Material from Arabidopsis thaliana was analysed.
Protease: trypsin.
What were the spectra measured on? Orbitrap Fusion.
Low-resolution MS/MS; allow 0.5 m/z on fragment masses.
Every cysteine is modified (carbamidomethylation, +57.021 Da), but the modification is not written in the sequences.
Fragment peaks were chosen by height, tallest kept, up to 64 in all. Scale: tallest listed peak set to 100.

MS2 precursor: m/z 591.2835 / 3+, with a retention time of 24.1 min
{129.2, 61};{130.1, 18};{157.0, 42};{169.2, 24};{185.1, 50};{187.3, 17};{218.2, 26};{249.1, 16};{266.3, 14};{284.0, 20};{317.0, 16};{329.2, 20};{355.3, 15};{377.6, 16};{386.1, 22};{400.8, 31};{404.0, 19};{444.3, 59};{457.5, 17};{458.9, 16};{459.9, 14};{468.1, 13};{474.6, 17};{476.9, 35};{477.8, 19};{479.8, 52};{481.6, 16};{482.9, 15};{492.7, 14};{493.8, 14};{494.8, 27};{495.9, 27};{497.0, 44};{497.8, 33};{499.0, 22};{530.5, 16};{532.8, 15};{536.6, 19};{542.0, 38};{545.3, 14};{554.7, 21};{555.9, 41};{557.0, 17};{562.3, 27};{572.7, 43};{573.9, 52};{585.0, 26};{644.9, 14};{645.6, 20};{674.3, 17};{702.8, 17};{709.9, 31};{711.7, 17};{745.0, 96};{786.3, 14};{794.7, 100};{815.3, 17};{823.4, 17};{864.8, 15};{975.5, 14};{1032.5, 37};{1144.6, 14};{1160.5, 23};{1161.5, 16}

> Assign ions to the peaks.
157.0 a(2)+
185.1 b(2)+
218.2 y(2)+
284.0 b(3)+
329.2 y(3)-H2O+
355.3 b(4)+
444.3 y(4)+
492.7 b(10)++
497.0 y(14)+++
545.3 y(5)+
644.9 y(12)++
674.3 y(6)+
745.0 y(14)++
794.7 y(15)++
975.5 y(9)+
1032.5 y(10)+
1160.5 y(11)+
1161.5 y(11)+ 13C

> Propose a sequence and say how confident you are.
- SPVAEKQGGEDETPEAK (high)

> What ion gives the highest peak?
At m/z 794.7 the ion is y(15)++, which denotes the last 15 residues (VAEKQGGEDETPEAK), charge 2+.

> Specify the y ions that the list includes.
y2, y4, y5, y6, y9, y10, y11, y12, y14 and y15.

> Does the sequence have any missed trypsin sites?
Total missed: 1 (after K6).

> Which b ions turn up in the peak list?
b2, b3, b4 and b10.